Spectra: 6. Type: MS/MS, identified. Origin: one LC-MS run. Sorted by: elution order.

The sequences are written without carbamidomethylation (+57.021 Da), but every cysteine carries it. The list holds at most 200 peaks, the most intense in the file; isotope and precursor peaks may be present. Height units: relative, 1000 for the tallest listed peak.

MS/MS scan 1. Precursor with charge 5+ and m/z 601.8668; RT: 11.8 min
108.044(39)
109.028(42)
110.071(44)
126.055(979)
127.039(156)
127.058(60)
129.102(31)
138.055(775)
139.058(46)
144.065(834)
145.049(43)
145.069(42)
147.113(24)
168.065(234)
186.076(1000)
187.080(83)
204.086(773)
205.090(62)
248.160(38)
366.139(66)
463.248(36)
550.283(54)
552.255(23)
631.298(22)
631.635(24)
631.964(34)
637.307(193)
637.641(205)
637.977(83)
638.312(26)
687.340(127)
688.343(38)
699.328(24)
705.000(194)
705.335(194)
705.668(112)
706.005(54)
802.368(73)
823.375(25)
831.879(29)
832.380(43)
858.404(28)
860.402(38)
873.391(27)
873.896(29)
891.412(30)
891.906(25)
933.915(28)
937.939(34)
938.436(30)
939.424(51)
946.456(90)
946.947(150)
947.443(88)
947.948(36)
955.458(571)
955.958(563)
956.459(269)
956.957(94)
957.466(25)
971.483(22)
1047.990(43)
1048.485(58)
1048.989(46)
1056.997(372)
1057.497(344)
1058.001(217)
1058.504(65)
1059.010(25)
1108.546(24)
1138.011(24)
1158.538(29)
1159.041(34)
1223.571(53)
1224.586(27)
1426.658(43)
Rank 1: NDRSTVANLHDHSSQTK + O-linked sugar of composition HexNAc3Hex3 (+1095.397 Da) (site open)
Match confidence: 90%
Runners-up: none
Peak assignments: imm(H) 110.071, y1-H2O 129.102, oxonium HexNAc fragment 138.055, oxonium HexNAc fragment isotope 139.058, oxonium HexNAc fragment 144.065, oxonium HexNAc fragment isotope 145.069, y1 147.113, oxonium HexNAc-2H2O 168.065, oxonium HexNAc-H2O 186.076, oxonium HexNAc-H2O isotope 187.080, oxonium HexNAc 204.086, oxonium HexNAc isotope 205.090, y2 248.160, oxonium HexHexNAc 366.139, y4 463.248, y5 550.283, Y0+++ 637.307, Y0+++ isotope 637.641, Y0+++ 2nd isotope 637.977, Y0+++ 3rd isotope 638.312, y6 687.340, y6 isotope 688.343, Y1+++ 705.000, Y1+++ isotope 705.335, Y1+++ 2nd isotope 705.668, Y1+++ 3rd isotope 706.005, y7 802.368, b15-NH3++ 823.375, b15++ 831.879, b15++ isotope 832.380, b8 858.404, b16-H2O++ 873.391, b16-H2O++ isotope 873.896, y8 939.424, Y0++ 955.458, Y0++ isotope 955.958, Y0++ 2nd isotope 956.459, Y0++ 3rd isotope 956.957, b9 971.483, Y1++ 1056.997, Y1++ isotope 1057.497, Y1++ 2nd isotope 1058.001, Y1++ 3rd isotope 1058.504, b10 1108.546, b11 1223.571

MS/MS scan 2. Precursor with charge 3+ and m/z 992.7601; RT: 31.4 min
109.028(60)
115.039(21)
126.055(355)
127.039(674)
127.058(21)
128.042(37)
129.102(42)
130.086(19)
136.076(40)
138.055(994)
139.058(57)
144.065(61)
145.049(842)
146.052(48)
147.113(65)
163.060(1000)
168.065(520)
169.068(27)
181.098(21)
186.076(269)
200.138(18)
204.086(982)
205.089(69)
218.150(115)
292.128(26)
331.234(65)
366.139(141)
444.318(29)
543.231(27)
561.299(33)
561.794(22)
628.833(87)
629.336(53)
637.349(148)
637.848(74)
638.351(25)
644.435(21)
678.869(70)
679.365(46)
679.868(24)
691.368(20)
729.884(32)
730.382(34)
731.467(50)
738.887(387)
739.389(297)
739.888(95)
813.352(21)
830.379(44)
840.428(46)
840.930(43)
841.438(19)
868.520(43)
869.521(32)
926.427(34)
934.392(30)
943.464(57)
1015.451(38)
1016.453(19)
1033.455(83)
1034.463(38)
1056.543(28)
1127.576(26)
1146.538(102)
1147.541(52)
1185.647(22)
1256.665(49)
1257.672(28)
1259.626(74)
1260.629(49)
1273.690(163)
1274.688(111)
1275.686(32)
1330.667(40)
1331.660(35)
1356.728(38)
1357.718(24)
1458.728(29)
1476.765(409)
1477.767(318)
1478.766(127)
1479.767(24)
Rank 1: YQN[Glycan:HexNAc2Hex8]HSTVIIAK
Match confidence: 90%
Runners-up: none
Modified residues: an N-glycan of composition HexNAc2Hex8 on N3 | Formula: C121H198N18O67
Peak assignments: y1-H2O 129.102, y1-NH3 130.086, imm(Y) 136.076, oxonium HexNAc fragment 138.055, oxonium HexNAc fragment isotope 139.058, oxonium HexNAc fragment 144.065, y1 147.113, oxonium HexNAc-2H2O 168.065, oxonium HexNAc-2H2O isotope 169.068, oxonium HexNAc-H2O 186.076, y2-H2O 200.138, oxonium HexNAc 204.086, oxonium HexNAc isotope 205.089, y2 218.150, b2 292.128, y3 331.234, oxonium HexHexNAc 366.139, y4 444.318, b4 543.231, Y0++ 637.349, Y0++ isotope 637.848, Y0++ 2nd isotope 638.351, y6 644.435, y7 731.467, Y1++ 738.887, Y1++ isotope 739.389, Y1++ 2nd isotope 739.888, b7-NH3 813.352, b7 830.379, Y2++ 840.428, Y2++ isotope 840.930, Y2++ 2nd isotope 841.438, y8 868.520, y8 isotope 869.521, b8-NH3 926.427, b8 943.464, b9 1056.543, b10 1127.576, Y0 1273.690, Y0 isotope 1274.688, Y0 2nd isotope 1275.686, Y1 1476.765, Y1 isotope 1477.767, Y1 2nd isotope 1478.766, Y1 3rd isotope 1479.767

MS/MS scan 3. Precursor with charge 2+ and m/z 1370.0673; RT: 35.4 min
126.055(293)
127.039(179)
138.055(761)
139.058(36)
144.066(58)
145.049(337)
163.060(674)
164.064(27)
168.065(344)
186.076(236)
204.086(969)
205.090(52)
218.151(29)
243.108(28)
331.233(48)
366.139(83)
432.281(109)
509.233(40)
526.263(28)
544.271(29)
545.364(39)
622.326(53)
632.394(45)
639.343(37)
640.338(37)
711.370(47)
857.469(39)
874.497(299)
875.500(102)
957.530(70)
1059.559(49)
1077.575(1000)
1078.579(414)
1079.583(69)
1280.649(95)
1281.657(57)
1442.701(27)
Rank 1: GN[Glycan:HexNAc2Hex9]ASLTLAK
Match confidence: 90%
Runners-up: none
Modified residues: an N-glycan of composition HexNAc2Hex9 on N2 | Formula: C107H183N13O68
Peak assignments: oxonium HexNAc fragment 138.055, oxonium HexNAc fragment isotope 139.058, oxonium HexNAc fragment 144.066, oxonium HexNAc-2H2O 168.065, oxonium HexNAc-H2O 186.076, oxonium HexNAc 204.086, oxonium HexNAc isotope 205.090, y2 218.151, b3 243.108, y3 331.233, oxonium HexHexNAc 366.139, y4 432.281, b6-H2O 526.263, b6 544.271, y5 545.364, y6 632.394, b7-H2O 639.343, b8-NH3 711.370, Y0 874.497, Y0 isotope 875.500, Y1 1077.575, Y1 isotope 1078.579, Y1 2nd isotope 1079.583, Y2 1280.649, Y2 isotope 1281.657, Y3 1442.701

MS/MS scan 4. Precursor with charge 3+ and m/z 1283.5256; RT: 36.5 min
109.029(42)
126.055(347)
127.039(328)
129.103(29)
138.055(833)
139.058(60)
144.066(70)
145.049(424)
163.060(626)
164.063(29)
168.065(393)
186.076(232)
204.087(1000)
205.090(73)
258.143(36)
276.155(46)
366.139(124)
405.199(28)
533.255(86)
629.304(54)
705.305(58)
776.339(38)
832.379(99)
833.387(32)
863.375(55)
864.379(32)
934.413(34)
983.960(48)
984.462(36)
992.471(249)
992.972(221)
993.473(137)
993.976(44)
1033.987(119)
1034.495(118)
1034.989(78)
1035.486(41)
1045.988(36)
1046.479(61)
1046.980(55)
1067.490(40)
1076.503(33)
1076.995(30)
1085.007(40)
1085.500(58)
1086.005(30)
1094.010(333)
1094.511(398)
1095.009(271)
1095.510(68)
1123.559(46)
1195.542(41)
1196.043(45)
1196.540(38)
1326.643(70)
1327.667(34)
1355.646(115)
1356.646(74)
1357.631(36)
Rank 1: NGTRAEPPLNASAGDQEEK with an N-glycan of composition HexNAc2Hex9 (+1864.634 Da); the site is not settled
Match confidence: 90%
Runners-up: none
Peak assignments: y1-H2O 129.103, oxonium HexNAc fragment 138.055, oxonium HexNAc fragment isotope 139.058, oxonium HexNAc fragment 144.066, oxonium HexNAc-2H2O 168.065, oxonium HexNAc-H2O 186.076, oxonium HexNAc 204.087, oxonium HexNAc isotope 205.090, y2-H2O 258.143, y2 276.155, oxonium HexHexNAc 366.139, y3 405.199, y4 533.255, b6 629.304, y6 705.305, y7 776.339, y8 863.375, y8 isotope 864.379, y9 934.413, Y0++ 992.471, Y0++ isotope 992.972, Y0++ 2nd isotope 993.473, Y0++ 3rd isotope 993.976, Y1++ 1094.010, Y1++ isotope 1094.511, Y1++ 2nd isotope 1095.009, Y1++ 3rd isotope 1095.510, Y2++ 1195.542, Y2++ isotope 1196.043, Y2++ 2nd isotope 1196.540, y13 1355.646, y13 isotope 1356.646

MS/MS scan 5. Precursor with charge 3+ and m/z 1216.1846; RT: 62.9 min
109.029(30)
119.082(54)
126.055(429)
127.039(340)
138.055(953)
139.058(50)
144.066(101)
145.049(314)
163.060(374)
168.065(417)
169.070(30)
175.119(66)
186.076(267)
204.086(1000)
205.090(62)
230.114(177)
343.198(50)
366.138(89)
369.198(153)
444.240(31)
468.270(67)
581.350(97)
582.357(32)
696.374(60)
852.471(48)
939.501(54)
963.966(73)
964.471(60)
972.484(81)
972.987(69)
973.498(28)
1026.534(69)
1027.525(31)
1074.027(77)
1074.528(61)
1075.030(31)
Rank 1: TQLTCSLN[Glycan:HexNAc2Hex8]SSGVDIVGHR
Match confidence: 90%
Runners-up: none
Modified residues: an N-glycan of composition HexNAc2Hex8 on N8 | Formula: C143H240N28O79S
Peak assignments: oxonium HexNAc fragment 138.055, oxonium HexNAc fragment isotope 139.058, oxonium HexNAc fragment 144.066, oxonium HexNAc-2H2O 168.065, oxonium HexNAc-2H2O isotope 169.070, y1 175.119, oxonium HexNAc-H2O 186.076, oxonium HexNAc 204.086, oxonium HexNAc isotope 205.090, b2 230.114, b3 343.198, oxonium HexHexNAc 366.138, y3 369.198, b4 444.240, y4 468.270, y5 581.350, y5 isotope 582.357, y6 696.374, y8 852.471, y9 939.501, Y0++ 972.484, Y0++ isotope 972.987, y10 1026.534, Y1++ 1074.027, Y1++ isotope 1074.528, Y1++ 2nd isotope 1075.030

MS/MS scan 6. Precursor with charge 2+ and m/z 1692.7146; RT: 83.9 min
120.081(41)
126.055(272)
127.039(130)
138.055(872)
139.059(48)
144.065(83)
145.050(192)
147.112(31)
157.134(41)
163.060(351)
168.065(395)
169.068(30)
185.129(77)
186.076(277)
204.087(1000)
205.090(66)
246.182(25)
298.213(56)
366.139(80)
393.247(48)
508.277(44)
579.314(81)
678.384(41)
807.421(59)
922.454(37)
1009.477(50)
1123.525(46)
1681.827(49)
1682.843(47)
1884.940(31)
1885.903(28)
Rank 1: ALLFN[Glycan:HexNAc2Hex8]NSDEVADFVK
Match confidence: 90%
Runners-up: none
Modified residues: an N-glycan of composition HexNAc2Hex8 on N5 | Formula: C140H222N20O75
Peak assignments: imm(F) 120.081, oxonium HexNAc fragment 138.055, oxonium HexNAc fragment isotope 139.059, oxonium HexNAc fragment 144.065, y1 147.112, a2 157.134, oxonium HexNAc-2H2O 168.065, oxonium HexNAc-2H2O isotope 169.068, b2 185.129, oxonium HexNAc-H2O 186.076, oxonium HexNAc 204.087, oxonium HexNAc isotope 205.090, y2 246.182, b3 298.213, oxonium HexHexNAc 366.139, y3 393.247, y4 508.277, y5 579.314, y6 678.384, y7 807.421, y8 922.454, y9 1009.477, y10 1123.525, Y0 1681.827, Y0 isotope 1682.843, Y1 1884.940

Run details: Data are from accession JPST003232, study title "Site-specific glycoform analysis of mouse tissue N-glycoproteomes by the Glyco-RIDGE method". The sample is from Mus musculus. Sample details: material: testis. The sample was digested using trypsin. Instrument | LTQ Orbitrap Velos.